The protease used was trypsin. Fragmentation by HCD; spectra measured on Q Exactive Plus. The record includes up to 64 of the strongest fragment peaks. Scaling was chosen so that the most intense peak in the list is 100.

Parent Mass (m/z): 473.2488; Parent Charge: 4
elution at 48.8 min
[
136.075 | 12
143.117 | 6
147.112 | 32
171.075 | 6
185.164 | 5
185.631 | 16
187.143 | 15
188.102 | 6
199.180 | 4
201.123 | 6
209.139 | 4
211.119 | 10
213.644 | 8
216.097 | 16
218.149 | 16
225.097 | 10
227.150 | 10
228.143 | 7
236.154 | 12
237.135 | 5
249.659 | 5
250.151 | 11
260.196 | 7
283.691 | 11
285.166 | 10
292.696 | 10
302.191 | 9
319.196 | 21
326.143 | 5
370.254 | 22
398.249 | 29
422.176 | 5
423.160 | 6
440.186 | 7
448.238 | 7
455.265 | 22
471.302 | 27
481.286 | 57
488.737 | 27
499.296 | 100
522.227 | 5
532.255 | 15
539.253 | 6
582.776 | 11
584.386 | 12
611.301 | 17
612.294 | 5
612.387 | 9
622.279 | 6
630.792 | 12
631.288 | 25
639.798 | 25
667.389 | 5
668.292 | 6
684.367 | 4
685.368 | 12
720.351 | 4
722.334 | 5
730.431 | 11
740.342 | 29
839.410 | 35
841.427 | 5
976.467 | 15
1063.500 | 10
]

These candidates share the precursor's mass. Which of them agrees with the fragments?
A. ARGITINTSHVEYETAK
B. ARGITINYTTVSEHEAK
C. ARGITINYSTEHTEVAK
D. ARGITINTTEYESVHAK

A. Looking at matched b and y ions, we get 18 for A, 10 for B, 11 for C and 12 for D.

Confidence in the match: 0.99
Assignments: 499.296 is b5, 481.286 is b5-H2O, 839.410 is y7, 147.112 is y1, 398.249 is b4, 740.342 is y6, 488.737 is y8++, 471.302 is a5, 631.288 is y11-NH3++, 639.798 is y11++, 370.254 is a4, 319.196 is y3, 611.301 is y5, 216.097 is int(NT), 218.149 is y2, 976.467 is y8, 532.255 is y9++, 630.792 is y11-H2O++, 136.075 is Y immonium, 582.776 is y10++, 250.151 is b5++, 225.097 is int(SH), 211.119 is b2-NH3, 1063.500 is y9, 285.166 is b3, 228.143 is b2, 448.238 is y4, 440.186 is int(NTSH), 188.102 is int(NT-CO), 201.123 is y2-NH3, 326.143 is int(TSH), 237.135 is int(HV), 722.334 is y6-H2O, 209.139 is int(HV-CO)